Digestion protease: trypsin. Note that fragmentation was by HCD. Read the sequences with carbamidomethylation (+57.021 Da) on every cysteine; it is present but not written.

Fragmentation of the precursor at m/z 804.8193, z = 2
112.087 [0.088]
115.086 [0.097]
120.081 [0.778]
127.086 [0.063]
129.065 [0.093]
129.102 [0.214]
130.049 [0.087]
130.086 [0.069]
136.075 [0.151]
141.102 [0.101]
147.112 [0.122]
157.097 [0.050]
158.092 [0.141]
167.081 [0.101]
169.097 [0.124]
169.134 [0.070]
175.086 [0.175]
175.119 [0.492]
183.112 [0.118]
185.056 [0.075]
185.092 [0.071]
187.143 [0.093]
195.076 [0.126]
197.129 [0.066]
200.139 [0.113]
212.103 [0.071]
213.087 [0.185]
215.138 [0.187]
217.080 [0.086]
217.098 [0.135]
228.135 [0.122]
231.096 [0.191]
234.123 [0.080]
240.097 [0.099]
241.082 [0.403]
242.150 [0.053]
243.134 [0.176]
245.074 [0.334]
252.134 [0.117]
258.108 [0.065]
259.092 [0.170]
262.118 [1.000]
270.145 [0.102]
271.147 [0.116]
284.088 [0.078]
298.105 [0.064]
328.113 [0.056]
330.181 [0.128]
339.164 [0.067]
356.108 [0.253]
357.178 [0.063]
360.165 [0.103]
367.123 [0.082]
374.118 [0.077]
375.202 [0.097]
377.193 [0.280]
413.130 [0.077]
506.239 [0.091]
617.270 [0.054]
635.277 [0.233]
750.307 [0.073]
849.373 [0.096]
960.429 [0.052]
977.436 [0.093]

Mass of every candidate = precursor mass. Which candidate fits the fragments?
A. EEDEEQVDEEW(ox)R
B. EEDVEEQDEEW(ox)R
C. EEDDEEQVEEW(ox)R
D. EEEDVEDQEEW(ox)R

A
Matched b and y ions by option: 9 for A, 7 for B, 6 for C and 5 for D.

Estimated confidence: probable
Marked peaks:
y1+	175.119
y2+	377.193
y3+	506.239
y4+	635.277
y5+	750.307
y6+	849.373
y7+	977.436
b2+	259.092
b3+	374.118
y1-NH3+	158.092
y2-NH3+	360.165
y4-H2O+	617.270
b2-H2O+	241.082
b3-H2O+	356.108
a2+	231.096
EQV-H2O internal	339.164
EQV internal	357.178
imm(R-NH3)	112.087